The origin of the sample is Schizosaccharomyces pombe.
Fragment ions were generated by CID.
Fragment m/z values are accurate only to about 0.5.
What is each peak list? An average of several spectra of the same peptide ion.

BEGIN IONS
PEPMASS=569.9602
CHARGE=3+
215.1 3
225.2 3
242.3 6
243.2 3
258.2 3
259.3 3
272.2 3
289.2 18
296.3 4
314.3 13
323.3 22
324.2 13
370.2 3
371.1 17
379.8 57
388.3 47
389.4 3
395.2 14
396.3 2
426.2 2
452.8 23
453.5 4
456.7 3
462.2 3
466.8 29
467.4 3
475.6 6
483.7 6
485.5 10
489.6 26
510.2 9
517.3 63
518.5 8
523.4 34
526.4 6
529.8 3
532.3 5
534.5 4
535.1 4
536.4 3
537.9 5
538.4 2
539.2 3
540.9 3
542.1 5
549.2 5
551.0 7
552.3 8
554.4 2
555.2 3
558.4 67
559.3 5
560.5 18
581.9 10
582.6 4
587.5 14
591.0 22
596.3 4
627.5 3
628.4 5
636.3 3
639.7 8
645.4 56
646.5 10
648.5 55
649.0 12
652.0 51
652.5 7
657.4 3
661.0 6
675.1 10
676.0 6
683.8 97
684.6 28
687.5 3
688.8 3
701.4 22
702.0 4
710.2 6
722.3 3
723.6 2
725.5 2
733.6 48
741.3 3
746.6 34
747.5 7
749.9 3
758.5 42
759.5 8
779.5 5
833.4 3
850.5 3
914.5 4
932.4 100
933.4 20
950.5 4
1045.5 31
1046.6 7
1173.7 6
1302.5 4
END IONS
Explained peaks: y2 289.2, y3 388.3, y4 517.3, y5 645.4, y5(2+) 323.3, y6 758.5, y6(2+) 379.8, y8 914.5, y9(2+) 526.4, y10(2+) 591.0, y11(2+) 648.5, y12(2+) 683.8, y13(2+) 733.6, y13(3+) 489.6, b6 657.4, b9 950.5, b10(2+) 532.3, b12(2+) 661.0, y2-NH3 272.2, y5-NH3 628.4, y10-H2O(2+) 581.9, y12-H2O(2+) 675.1, b2-H2O 225.2, b4-H2O 395.2, b8-H2O 833.4, b9-H2O(2+) 466.8, b10-H2O(2+) 523.4, b11-H2O(2+) 587.5, b12-H2O(2+) 652.0, b13-H2O(2+) 701.4, a3 314.3, y3 13C 389.4, b4-H2O 13C 396.3, y5 13C 646.5, y6 13C 759.5
Peptide call: ELVADEHGVLQEVNR (0.99)
Formula: C72H118N22O26 | Calculated mass: 1706.8588 Da | Cleavages seen: 11 of 14 | Protein: Acetyl-CoA carboxylase (cut6, P78820) | Residues: 1582-1596 | Taxon: Schizosaccharomyces pombe